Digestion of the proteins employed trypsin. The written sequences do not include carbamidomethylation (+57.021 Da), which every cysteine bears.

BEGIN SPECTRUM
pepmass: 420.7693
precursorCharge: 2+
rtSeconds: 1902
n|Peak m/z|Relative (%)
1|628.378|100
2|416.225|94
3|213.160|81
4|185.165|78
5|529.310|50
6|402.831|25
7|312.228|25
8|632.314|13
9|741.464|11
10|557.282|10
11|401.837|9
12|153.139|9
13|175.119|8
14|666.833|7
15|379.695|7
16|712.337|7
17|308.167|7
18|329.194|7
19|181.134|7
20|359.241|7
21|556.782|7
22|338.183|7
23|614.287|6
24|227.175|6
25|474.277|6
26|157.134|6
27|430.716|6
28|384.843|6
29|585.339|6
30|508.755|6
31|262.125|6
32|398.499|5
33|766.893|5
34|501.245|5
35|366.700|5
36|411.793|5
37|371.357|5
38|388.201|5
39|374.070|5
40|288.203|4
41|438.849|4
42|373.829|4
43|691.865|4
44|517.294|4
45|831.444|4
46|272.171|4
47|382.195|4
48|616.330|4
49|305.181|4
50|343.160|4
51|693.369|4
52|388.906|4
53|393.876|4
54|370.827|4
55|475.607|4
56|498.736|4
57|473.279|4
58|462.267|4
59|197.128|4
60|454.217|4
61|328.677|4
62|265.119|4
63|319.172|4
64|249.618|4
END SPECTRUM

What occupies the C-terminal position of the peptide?
Residue: arginine (R).

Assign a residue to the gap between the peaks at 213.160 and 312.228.
Subtraction gives 99.068, which matches the residue mass of valine (V) (99.068).

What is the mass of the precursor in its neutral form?
839.524 Da, calculated as (m/z − 1.00728) × 2.

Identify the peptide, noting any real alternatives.
VLVLPSGR - 0.99

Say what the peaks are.
175.119 -> y_1 +R, 319.172 -> y_3 +SG, 416.225 -> y_4 +P, 529.310 -> y_5 +L, 628.378 -> y_6 +V, 741.464 -> y_7 +L, 213.160 -> b_2 +VL, 312.228 -> b_3 +V, 185.165 -> a_2